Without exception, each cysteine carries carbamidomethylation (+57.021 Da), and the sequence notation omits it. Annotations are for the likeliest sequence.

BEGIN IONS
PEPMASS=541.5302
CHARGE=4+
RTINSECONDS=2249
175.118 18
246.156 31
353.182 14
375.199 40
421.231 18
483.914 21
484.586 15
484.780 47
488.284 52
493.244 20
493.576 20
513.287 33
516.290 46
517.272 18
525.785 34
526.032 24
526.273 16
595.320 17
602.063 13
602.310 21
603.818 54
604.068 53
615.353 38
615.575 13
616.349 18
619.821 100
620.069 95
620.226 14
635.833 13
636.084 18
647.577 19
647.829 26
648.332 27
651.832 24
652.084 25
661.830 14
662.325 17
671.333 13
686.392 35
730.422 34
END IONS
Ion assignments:
mz,ion
516.290,y5
615.353,y6
686.392,y7
246.156,y2
648.332,y13-NH3²⁺+i
647.829,y13-NH3²⁺
602.310,b5
493.576,b13³⁺+i
493.244,b13³⁺
175.118,y1
662.325,b12-NH3²⁺
661.830,b12-H2O²⁺
Match: RINM(ox)AHLCIAGSHAVNGVAR (90%)
PTMs: oxidation on M4
Monoisotopic mass: 2162.0949 Da
Mass error: -1.5 ppm
Bond coverage: 6 of 19
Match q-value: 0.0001
Order not fixed by the main ion series: R1-A5, H6-H13, N16-V18

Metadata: The sample was obtained from Mus musculus. Sample details: material: tibialis anterior muscle (pooled); extract: diGly (K-ε-GG) ubiquitin remnant peptide enrichment. Protease used: trypsin. Precursors were fragmented using HCD; instrument: Orbitrap Fusion Lumos.